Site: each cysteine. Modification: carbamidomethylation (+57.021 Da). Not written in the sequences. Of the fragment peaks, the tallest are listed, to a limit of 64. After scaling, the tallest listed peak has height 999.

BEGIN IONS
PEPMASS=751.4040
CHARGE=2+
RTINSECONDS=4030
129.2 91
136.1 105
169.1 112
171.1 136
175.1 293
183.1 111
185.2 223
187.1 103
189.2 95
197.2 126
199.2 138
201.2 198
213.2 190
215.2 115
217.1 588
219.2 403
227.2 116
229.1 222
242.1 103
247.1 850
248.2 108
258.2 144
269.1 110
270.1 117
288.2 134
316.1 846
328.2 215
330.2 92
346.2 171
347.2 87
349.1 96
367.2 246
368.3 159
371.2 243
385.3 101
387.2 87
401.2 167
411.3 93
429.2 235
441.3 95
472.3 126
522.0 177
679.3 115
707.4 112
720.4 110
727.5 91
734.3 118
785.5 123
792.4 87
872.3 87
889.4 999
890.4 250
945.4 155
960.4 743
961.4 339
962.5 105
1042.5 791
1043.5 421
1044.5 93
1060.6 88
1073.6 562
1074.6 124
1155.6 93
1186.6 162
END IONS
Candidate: TDVIIAPLCTSVGR, near certain, 99%
Modifications: only the fixed ones
Formula: C64H112N18O21S
Matched intensity: 42%
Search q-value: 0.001
Protein: Caveolin-2 (CAV2, P51636)
Location: 137-150
Protein's organism: Homo sapiens
Stretches of unproven order: T1-D2, C9-G13
Peak annotations: y8 at 889.4; b3 at 316.1; y9 at 960.4; b2 at 217.1; y10 at 1073.6; y9 iso1 at 961.4; y1 at 175.1; y8 iso1 at 890.4; b4 at 429.2; a4 or y4-NH3 at 401.2; y11 at 1186.6; a3 at 288.2; y10 iso1 at 1074.6; y6 at 679.3; a2 at 189.2; b4-H2O at 411.3; y7 at 792.4

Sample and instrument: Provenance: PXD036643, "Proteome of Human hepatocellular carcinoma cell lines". The sample was prepared from Homo sapiens. Experimental condition: run type: fraction series; strain: HCCLM3; material: cultured cells; health: hepatocellular carcinoma; medium: DMEM with 10% fetal bovine serum; extract: whole-cell lysate tryptic peptides, high-pH reversed-phase fractionated; fraction: 1. Peptides were produced with trypsin as the protease. Precursors were fragmented using HCD; instrument: Q Exactive HF. Fragment m/z values are accurate only to about 0.5.